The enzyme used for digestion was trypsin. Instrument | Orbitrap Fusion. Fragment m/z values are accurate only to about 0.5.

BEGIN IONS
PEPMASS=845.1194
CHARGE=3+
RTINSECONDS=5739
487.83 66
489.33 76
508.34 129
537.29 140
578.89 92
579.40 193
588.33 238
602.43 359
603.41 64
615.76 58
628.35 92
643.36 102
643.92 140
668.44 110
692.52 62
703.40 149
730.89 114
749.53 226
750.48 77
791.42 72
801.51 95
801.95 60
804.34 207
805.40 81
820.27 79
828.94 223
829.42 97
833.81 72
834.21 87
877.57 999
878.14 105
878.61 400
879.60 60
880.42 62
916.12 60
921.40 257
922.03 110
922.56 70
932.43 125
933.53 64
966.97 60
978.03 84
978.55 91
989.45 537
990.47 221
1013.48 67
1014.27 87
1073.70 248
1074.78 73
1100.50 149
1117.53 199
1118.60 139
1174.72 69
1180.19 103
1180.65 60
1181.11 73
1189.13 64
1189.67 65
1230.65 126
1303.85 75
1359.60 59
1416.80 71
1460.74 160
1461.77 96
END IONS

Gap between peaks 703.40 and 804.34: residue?
The interval measures 100.94 and matches threonine (T), residue mass 101.05.

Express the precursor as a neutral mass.
Applying (m/z − 1.00728) × 3 yields 2532.336 Da.

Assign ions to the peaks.
877.57 b5; 989.45 y8; 602.43 b3; 1073.70 b7; 588.33 y4; 749.53 b4; 828.94 y14 2+; 990.47 y8 isotope; 804.34 y6; 1117.53 y9; 1460.74 y12; 703.40 y5; 1100.50 y9-NH3; 1118.60 y9 isotope; 1230.65 y10; 932.43 y7; 730.89 y12 2+; 1180.19 b18 2+; 643.36 b9-H2O 2+; 1461.77 y12 isotope; 801.51 b12 2+; 1014.27 y17-H2O 2+; 805.40 y6 isotope; 750.48 b4 isotope; 489.33 b2; 1303.85 b9; 1074.78 b7 isotope; 1416.80 b10; 1174.72 b8; 603.41 b3 isotope; 933.53 y7 isotope; 916.12 b14 2+; 1359.60 y11; 615.76 y10 2+

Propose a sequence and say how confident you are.
  (tmtpro)-ALLFQPVTELQGQTDFEHR	almost certain

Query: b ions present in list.
b2, b3, b4, b5, b7, b8, b9, b10, b12, b14 and b18.

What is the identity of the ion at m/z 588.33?
m/z 588.33 represents y4, namely the last 4 residues (FEHR), charge 1+.

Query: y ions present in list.
y4, y5, y6, y7, y8, y9, y10, y11, y12 and y14.